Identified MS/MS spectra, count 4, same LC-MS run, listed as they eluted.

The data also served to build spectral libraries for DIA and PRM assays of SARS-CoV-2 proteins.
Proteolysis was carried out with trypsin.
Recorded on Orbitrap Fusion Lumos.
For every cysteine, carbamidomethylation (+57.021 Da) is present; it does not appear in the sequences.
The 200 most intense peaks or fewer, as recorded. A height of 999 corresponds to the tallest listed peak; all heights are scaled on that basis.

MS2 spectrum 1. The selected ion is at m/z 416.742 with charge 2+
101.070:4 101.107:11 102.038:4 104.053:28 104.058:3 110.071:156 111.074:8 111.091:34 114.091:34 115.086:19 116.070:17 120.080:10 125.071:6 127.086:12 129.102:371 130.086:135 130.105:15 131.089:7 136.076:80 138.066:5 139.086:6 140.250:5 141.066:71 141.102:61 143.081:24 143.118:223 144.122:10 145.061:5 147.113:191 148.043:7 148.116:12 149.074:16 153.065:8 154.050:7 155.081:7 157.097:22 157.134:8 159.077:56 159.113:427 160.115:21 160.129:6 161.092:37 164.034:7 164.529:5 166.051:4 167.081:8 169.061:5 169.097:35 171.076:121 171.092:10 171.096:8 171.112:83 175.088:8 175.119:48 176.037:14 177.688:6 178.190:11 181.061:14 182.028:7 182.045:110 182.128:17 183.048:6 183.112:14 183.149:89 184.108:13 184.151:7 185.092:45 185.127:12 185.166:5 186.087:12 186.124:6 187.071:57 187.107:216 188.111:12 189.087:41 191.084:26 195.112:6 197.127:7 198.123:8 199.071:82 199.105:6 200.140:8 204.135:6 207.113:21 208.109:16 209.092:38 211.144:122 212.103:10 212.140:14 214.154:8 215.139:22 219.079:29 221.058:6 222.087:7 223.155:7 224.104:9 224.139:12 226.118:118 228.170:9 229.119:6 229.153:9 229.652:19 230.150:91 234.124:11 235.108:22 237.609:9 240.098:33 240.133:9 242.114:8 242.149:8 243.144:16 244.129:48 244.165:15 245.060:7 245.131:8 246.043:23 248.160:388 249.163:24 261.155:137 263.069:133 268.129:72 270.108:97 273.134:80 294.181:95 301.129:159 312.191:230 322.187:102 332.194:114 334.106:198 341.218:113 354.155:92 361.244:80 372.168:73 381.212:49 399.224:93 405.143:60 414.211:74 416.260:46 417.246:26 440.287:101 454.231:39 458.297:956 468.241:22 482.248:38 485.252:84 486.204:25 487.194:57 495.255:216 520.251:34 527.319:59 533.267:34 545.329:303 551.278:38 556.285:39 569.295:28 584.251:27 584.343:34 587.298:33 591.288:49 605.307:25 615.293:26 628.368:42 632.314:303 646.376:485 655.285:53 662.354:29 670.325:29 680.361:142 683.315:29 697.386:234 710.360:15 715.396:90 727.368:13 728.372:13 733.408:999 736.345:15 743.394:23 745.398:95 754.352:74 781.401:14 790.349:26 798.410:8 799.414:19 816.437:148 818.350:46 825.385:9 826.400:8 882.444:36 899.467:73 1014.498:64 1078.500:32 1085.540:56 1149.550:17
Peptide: VSTSPLTK (prob. 0.99)
Formula: C36H65N9O13
Assignments: 101.107 is imm K; 129.102 is y1-H2O; 130.086 is y1-NH3; 130.105 is y1-H2O 13C; 131.089 is y1-NH3 13C; 147.113 is y1; 148.116 is y1 13C; 157.097 is internal SP-CO; 159.113 is a2; 160.115 is a2 13C; 161.092 is internal ST-CO; 167.081 is internal SP-H2O; 169.097 is b2-H2O; 171.076 is internal ST-H2O; 183.149 is internal PL-CO; 184.151 is internal PL-CO 13C; 185.092 is internal SP; 187.107 is b2; 188.111 is b2 13C; 189.087 is internal ST; 197.127 is internal LT-H2O; 211.144 is internal PL; 215.139 is internal LT; 229.652 is y4²⁺; 230.150 is y2-H2O; 248.160 is y2; 249.163 is y2 13C; 294.181 is internal PLT-H2O; 312.191 is internal PLT; 361.244 is y3; 399.224 is internal TSPL; 440.287 is y4-H2O; 454.231 is b5-H2O; 458.297 is y4; 527.319 is y5-H2O; 545.329 is y5; 628.368 is y6-H2O; 646.376 is y6; 715.396 is y7-H2O; 733.408 is y7
Further peaks fit a co-eluting peptide: VADM[Oxidation]ALHYANK (3+, m/z 416.87): 171.112 is b2; 261.155 is y2; 332.194 is y3; 495.255 is y4; 632.314 is y5; 745.398 is y6; 754.352 is b7; 816.437 is y7; 1078.500 is y9

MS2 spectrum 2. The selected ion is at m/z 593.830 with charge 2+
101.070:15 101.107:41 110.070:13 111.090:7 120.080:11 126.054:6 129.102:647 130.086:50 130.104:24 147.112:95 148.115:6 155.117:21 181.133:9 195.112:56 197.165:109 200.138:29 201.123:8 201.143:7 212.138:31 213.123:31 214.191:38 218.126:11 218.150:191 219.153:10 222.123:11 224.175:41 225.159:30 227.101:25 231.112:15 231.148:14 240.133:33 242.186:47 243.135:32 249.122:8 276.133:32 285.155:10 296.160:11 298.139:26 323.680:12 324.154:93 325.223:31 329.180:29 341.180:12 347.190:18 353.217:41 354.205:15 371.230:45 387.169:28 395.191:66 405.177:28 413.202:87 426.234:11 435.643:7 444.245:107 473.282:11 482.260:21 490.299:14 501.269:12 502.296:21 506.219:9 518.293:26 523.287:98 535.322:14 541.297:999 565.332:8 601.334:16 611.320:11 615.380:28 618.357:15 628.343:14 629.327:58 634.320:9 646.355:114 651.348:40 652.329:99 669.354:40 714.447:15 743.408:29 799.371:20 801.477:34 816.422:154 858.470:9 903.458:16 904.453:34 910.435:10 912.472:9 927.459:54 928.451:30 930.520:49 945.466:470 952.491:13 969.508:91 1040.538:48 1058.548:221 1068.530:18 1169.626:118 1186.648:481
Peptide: KIEFQPPEAK (prob. 0.90)
Formula: C55H87N13O16
Assignments: 101.070 is imm Q; 101.107 is a1; 120.080 is imm F; 129.102 is y1-H2O; 130.086 is y1-NH3; 130.104 is y1-H2O 13C; 147.112 is y1; 148.115 is y1 13C; 195.112 is internal PP; 200.138 is y2-H2O; 201.123 is y2-NH3; 201.143 is y2-H2O 13C; 214.191 is a2; 218.150 is y2; 219.153 is y2 13C; 224.175 is b2-H2O; 225.159 is b2-NH3; 227.101 is internal PE; 242.186 is b2; 243.135 is internal IE; 276.133 is internal FQ; 298.139 is internal PEA; 323.680 is b5²⁺; 324.154 is internal PPE; 329.180 is y3-H2O; 347.190 is y3; 353.217 is b3-H2O; 354.205 is b3-NH3; 371.230 is b3; 395.191 is internal PPEA; 405.177 is internal EFQ; 426.234 is y4-H2O; 444.245 is y4; 490.299 is a4; 501.269 is b4-NH3; 518.293 is b4; 523.287 is y5-H2O; 541.297 is y5; 618.357 is a5; 628.343 is b5-H2O; 629.327 is b5-NH3; 646.355 is b5; 651.348 is y6-H2O; 652.329 is y6-NH3; 669.354 is y6; 743.408 is b6; 816.422 is y7; 927.459 is y8-H2O; 945.466 is y8; 969.508 is b8; 1040.538 is b9; 1058.548 is y9; 1186.648 is parent

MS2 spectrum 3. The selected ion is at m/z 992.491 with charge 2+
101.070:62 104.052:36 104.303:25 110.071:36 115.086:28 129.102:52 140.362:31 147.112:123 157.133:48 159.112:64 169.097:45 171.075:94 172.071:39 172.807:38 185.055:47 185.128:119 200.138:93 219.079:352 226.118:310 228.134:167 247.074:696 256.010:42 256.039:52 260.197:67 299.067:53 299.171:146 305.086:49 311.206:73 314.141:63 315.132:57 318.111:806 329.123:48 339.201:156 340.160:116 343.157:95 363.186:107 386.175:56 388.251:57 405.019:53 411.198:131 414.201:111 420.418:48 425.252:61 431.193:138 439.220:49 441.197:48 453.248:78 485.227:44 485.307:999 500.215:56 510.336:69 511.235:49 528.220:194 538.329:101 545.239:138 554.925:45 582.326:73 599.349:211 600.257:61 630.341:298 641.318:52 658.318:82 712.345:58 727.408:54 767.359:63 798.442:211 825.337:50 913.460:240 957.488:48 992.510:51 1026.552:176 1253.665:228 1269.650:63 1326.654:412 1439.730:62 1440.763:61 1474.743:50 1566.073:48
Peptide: DMALNIGNEIDAQNPQIK (prob. 0.99)
Formula: C83H138N24O30S
Assignments: 101.070 is imm Q; 104.052 is imm M; 129.102 is y1-H2O; 147.112 is y1; 157.133 is internal AL-CO; 172.071 is internal GN; 185.128 is internal AL; 200.138 is internal LN-CO; 219.079 is a2; 226.118 is internal PQ; 228.134 is internal LN; 247.074 is b2; 260.197 is y2; 299.171 is internal ALN; 314.141 is internal AQN; 318.111 is b3; 339.201 is internal PQI; 340.160 is internal QNP; 388.251 is y3; 411.198 is internal AQNP; 431.193 is b4; 485.307 is y4; 545.239 is b5; 582.326 is y5-NH3; 599.349 is y5; 658.318 is b6; 727.408 is y6; 798.442 is y7; 913.460 is y8; 1026.552 is y9; 1269.650 is y11; 1326.654 is y12; 1439.730 is y13

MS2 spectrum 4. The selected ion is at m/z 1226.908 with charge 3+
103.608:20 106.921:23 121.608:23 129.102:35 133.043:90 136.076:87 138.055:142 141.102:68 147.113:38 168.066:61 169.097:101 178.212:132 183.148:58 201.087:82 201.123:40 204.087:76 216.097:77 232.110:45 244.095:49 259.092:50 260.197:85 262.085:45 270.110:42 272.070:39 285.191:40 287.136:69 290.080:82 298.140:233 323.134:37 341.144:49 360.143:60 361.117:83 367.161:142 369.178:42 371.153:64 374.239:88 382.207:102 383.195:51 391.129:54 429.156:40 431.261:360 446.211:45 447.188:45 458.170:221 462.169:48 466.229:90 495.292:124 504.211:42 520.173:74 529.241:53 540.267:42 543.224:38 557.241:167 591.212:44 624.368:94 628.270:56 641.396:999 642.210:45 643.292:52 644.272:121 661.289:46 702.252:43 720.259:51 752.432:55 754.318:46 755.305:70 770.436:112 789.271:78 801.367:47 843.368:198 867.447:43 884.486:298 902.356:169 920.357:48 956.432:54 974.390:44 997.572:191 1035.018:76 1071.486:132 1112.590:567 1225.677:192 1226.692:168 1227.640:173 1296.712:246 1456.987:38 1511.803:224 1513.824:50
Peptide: AECTEESIVEQTYAPAECVSQAIDINEPIGNLK (prob. 0.99)
Formula: C155H248N40O59S2
Assignments: 129.102 is y1-H2O; 133.043 is imm C(cam); 136.076 is imm Y; 141.102 is internal AP-CO; 147.113 is y1; 169.097 is internal AP; 201.087 is b2; 201.123 is internal SI; 216.097 is internal SQ; 259.092 is internal EE; 260.197 is y2; 262.085 is internal CT; 272.070 is internal EC-H2O; 287.136 is internal SQA; 290.080 is internal EC; 298.140 is internal PAE; 323.134 is internal NEP-H2O; 341.144 is internal NEP; 360.143 is internal TEE; 361.117 is b3; 369.178 is internal APAE; 374.239 is y3; 382.207 is internal PIGN; 391.129 is internal ECT; 431.261 is y4; 458.170 is internal PAEC; 462.169 is b4; 495.292 is internal PIGNL; 520.173 is internal ECTE; 557.241 is internal PAECV; 591.212 is b5; 624.368 is y6-NH3; 641.396 is y6; 644.272 is internal PAECVS; 702.252 is b6-H2O; 720.259 is b6; 752.432 is y7-H2O; 770.436 is y7; 789.271 is b7-H2O; 867.447 is y8-NH3; 884.486 is y8; 902.356 is b8-H2O; 920.357 is b8; 997.572 is y9; 1112.590 is y10; 1296.712 is y12; 1511.803 is y14